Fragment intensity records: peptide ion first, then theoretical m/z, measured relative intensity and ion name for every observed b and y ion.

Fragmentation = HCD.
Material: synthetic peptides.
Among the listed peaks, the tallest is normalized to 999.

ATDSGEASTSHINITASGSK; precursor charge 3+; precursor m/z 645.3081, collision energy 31
1. (147.113, 78) = y(1)
2. (173.092, 311) = b(2)
3. (234.145, 53) = y(2)
4. (288.119, 63) = b(3)
5. (291.166, 94) = y(3)
6. (375.151, 58) = b(4)
7. (378.198, 133) = y(4)
8. (432.173, 17) = b(5)
9. (449.235, 97) = y(5)
10. (514.280, 89) = y(10)(2+)
11. (550.283, 156) = y(6)
12. (557.796, 77) = y(11)(2+)
13. (608.320, 120) = y(12)(2+)
14. (651.836, 384) = y(13)(2+)
15. (663.367, 71) = y(7)
16. (687.355, 562) = y(14)(2+)
17. (751.876, 221) = y(15)(2+)
18. (777.410, 320) = y(8)
19. (780.387, 659) = y(16)(2+)
20. (823.903, 755) = y(17)(2+)
21. (850.890, 21) = b(18)(2+)
22. (881.416, 999) = y(18)(2+)
23. (890.494, 210) = y(9)
24. (931.940, 78) = y(19)(2+)
25. (1027.553, 133) = y(10)
26. (1114.585, 151) = y(11)
27. (1215.633, 88) = y(12)
28. (1302.665, 103) = y(13)
29. (1373.702, 39) = y(14)

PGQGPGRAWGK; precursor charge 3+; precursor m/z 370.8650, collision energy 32
1. (147.113, 363) = y(1)
2. (155.081, 309) = b(2)
3. (204.134, 439) = y(2)
4. (283.140, 127) = b(3)
5. (325.672, 38) = b(7)(2+)
6. (340.162, 84) = b(4)
7. (386.217, 419) = y(7)(2+)
8. (390.214, 116) = y(3)
9. (414.727, 676) = y(8)(2+)
10. (454.230, 36) = b(9)(2+)
11. (461.251, 110) = y(4)
12. (478.757, 47) = y(9)(2+)
13. (482.741, 38) = b(10)(2+)
14. (507.267, 401) = y(10)(2+)
15. (674.373, 197) = y(6)
16. (721.374, 40) = b(8)
17. (771.426, 390) = y(7)
18. (828.448, 999) = y(8)

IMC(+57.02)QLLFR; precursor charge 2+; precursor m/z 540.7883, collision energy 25
1. (175.119, 57) = y(1)
2. (245.132, 220) = b(2)
3. (322.187, 139) = y(2)
4. (405.162, 77) = b(3)
5. (418.726, 350) = y(6)(2+)
6. (435.271, 134) = y(3)
7. (484.246, 313) = y(7)(2+)
8. (533.221, 52) = b(4)
9. (548.355, 135) = y(4)
10. (646.305, 44) = b(5)
11. (676.414, 215) = y(5)
12. (759.389, 29) = b(6)
13. (836.445, 999) = y(6)
14. (906.458, 14) = b(7)
15. (967.485, 246) = y(7)

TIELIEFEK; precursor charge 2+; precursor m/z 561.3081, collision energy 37
1. (147.113, 296) = y(1)
2. (215.139, 999) = b(2)
3. (276.155, 273) = y(2)
4. (344.182, 202) = b(3)
5. (423.224, 775) = y(3)
6. (457.266, 66) = b(4)
7. (552.266, 559) = y(4)
8. (665.350, 364) = y(5)
9. (778.435, 294) = y(6)
10. (907.477, 625) = y(7)
11. (1020.561, 18) = y(8)

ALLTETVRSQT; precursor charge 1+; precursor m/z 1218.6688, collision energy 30
1. (185.128, 149) = b(2)
2. (399.260, 154) = b(4)
3. (491.257, 215) = y(4)
4. (528.303, 210) = b(5)
5. (590.326, 347) = y(5)
6. (629.350, 295) = b(6)
7. (691.373, 967) = y(6)
8. (728.419, 162) = b(7)
9. (884.520, 999) = b(8)
10. (971.552, 257) = b(9)
11. (1099.611, 755) = b(10)

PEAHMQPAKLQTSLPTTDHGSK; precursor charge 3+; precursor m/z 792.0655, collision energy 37
1. (147.113, 171) = y(1)
2. (227.103, 251) = b(2)
3. (291.166, 207) = y(3)
4. (298.140, 168) = b(3)
5. (428.225, 510) = y(4)
6. (435.199, 372) = b(4)
7. (566.239, 230) = b(5)
8. (644.300, 129) = y(6)
9. (694.298, 717) = b(6)
10. (792.423, 939) = y(15)(2+)
11. (842.400, 999) = y(8)
12. (862.388, 291) = b(8)
13. (1042.515, 195) = b(19)(2+)
14. (1042.516, 195) = y(10)
15. (1143.564, 318) = y(11)

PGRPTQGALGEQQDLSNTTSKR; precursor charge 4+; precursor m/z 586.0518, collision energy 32
1. (155.081, 20) = b(2)
2. (175.119, 168) = y(1)
3. (255.145, 31) = b(5)(2+)
4. (296.674, 55) = y(5)(2+)
5. (303.214, 43) = y(2)
6. (311.183, 117) = b(3)
7. (319.174, 219) = b(6)(2+)
8. (347.685, 349) = b(7)(2+)
9. (353.696, 77) = y(6)(2+)
10. (383.204, 734) = b(8)(2+)
11. (390.246, 132) = y(3)
12. (397.212, 206) = y(7)(2+)
13. (439.746, 375) = b(9)(2+)
14. (453.754, 179) = y(8)(2+)
15. (468.257, 289) = b(10)(2+)
16. (491.294, 234) = y(4)
17. (509.283, 74) = b(5)
18. (511.267, 155) = y(9)(2+)
19. (526.269, 74) = y(14)(3+)
20. (532.778, 407) = b(11)(2+)
21. (575.297, 185) = y(10)(2+)
22. (592.341, 238) = y(5)
23. (596.807, 247) = b(12)(2+)
24. (637.342, 118) = b(6)
25. (639.326, 235) = y(11)(2+)
26. (660.836, 65) = b(13)(2+)
27. (694.363, 240) = b(7)
28. (703.847, 124) = y(12)(2+)
29. (706.384, 316) = y(6)
30. (718.350, 406) = b(14)(2+)
31. (732.358, 999) = y(13)(2+)
32. (748.716, 133) = y(21)(3+)
33. (765.400, 747) = b(8)
34. (774.892, 18) = b(15)(2+)
35. (788.900, 340) = y(14)(2+)
36. (793.416, 759) = y(7)
37. (824.418, 65) = y(15)(2+)
38. (852.929, 107) = y(16)(2+)
39. (878.484, 193) = b(9)
40. (906.500, 230) = y(8)
41. (935.506, 92) = b(10)
42. (1021.527, 263) = y(9)
43. (1064.548, 90) = b(11)
44. (1149.586, 96) = y(10)
45. (1192.607, 19) = b(12)

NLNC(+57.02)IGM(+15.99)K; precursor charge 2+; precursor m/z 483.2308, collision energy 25
1. (147.113, 47) = y(1)
2. (228.134, 299) = b(2)
3. (294.148, 35) = y(2)
4. (312.646, 5) = y(5)(2+)
5. (342.177, 37) = b(3)
6. (351.170, 204) = y(3)
7. (369.667, 35) = y(6)(2+)
8. (426.209, 129) = y(7)(2+)
9. (464.254, 85) = y(4)
10. (502.208, 30) = b(4)
11. (615.292, 6) = b(5)
12. (624.284, 207) = y(5)
13. (672.313, 7) = b(6)
14. (738.327, 999) = y(6)
15. (851.411, 39) = y(7)

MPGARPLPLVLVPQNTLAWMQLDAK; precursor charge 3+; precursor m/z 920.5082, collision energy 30
1. (147.113, 64) = y(1)
2. (218.150, 122) = y(2)
3. (333.177, 117) = y(3)
4. (410.729, 127) = b(8)(2+)
5. (446.261, 116) = y(4)
6. (467.271, 464) = b(9)(2+)
7. (513.260, 50) = b(5)
8. (516.805, 927) = b(10)(2+)
9. (573.347, 349) = b(11)(2+)
10. (574.320, 128) = y(5)
11. (705.360, 223) = y(6)
12. (723.397, 101) = b(7)
13. (758.385, 553) = y(13)(2+)
14. (807.919, 57) = y(14)(2+)
15. (891.439, 373) = y(7)
16. (933.534, 390) = b(9)
17. (962.476, 396) = y(8)
18. (1032.602, 738) = b(10)
19. (1075.560, 183) = y(9)
20. (1145.686, 457) = b(11)
21. (1176.608, 118) = y(10)
22. (1244.755, 999) = b(12)
23. (1290.651, 231) = y(11)
24. (1418.710, 49) = y(12)
25. (1515.762, 873) = y(13)

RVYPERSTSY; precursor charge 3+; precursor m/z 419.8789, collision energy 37
1. (182.081, 999) = y(1)
2. (256.177, 574) = b(2)
3. (269.113, 119) = y(2)
4. (307.151, 13) = y(5)(2+)
5. (323.171, 23) = b(5)(2+)
6. (401.222, 443) = b(6)(2+)
7. (419.240, 945) = b(3)
8. (444.738, 134) = b(7)(2+)
9. (495.262, 238) = b(8)(2+)
10. (538.778, 135) = b(9)(2+)
11. (613.294, 151) = y(5)
12. (645.336, 370) = b(5)
13. (742.337, 112) = y(6)
14. (839.389, 107) = y(7)
15. (989.516, 82) = b(8)

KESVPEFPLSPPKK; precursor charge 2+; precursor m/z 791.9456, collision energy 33
1. (147.113, 55) = y(1)
2. (258.145, 274) = b(2)
3. (275.208, 58) = y(2)
4. (345.177, 81) = b(3)
5. (372.261, 143) = y(3)
6. (409.208, 34) = b(7)(2+)
7. (444.245, 226) = b(4)
8. (469.313, 999) = y(4)
9. (541.298, 15) = b(5)
10. (556.345, 147) = y(5)
11. (570.327, 62) = y(10)(2+)
12. (663.377, 12) = y(12)(2+)
13. (669.429, 16) = y(6)
14. (670.341, 21) = b(6)
15. (727.898, 17) = y(13)(2+)
16. (766.482, 276) = y(7)
17. (817.409, 72) = b(7)
18. (913.551, 125) = y(8)
19. (1027.546, 20) = b(9)
20. (1042.593, 36) = y(9)
21. (1114.578, 52) = b(10)
22. (1139.646, 715) = y(10)
23. (1238.714, 19) = y(11)
24. (1325.746, 84) = y(12)
25. (1454.789, 19) = y(13)

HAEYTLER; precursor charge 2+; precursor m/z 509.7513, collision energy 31
1. (175.119, 230) = y(1)
2. (209.103, 730) = b(2)
3. (301.632, 3) = b(5)(2+)
4. (304.162, 18) = y(2)
5. (338.146, 78) = b(3)
6. (417.246, 28) = y(3)
7. (518.293, 97) = y(4)
8. (602.257, 26) = b(5)
9. (681.357, 310) = y(5)
10. (715.341, 24) = b(6)
11. (810.399, 819) = y(6)
12. (844.384, 30) = b(7)
13. (881.436, 999) = y(7)

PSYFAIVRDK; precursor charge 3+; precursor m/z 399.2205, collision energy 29
1. (147.113, 162) = y(1)
2. (185.092, 191) = b(2)
3. (315.700, 112) = y(5)(2+)
4. (348.155, 241) = b(3)
5. (351.219, 111) = y(6)(2+)
6. (418.241, 189) = y(3)
7. (424.753, 381) = y(7)(2+)
8. (495.224, 239) = b(4)
9. (506.285, 303) = y(8)(2+)
10. (517.309, 999) = y(4)
11. (549.801, 691) = y(9)(2+)
12. (566.261, 229) = b(5)
13. (630.393, 593) = y(5)
14. (701.430, 765) = y(6)
15. (848.499, 625) = y(7)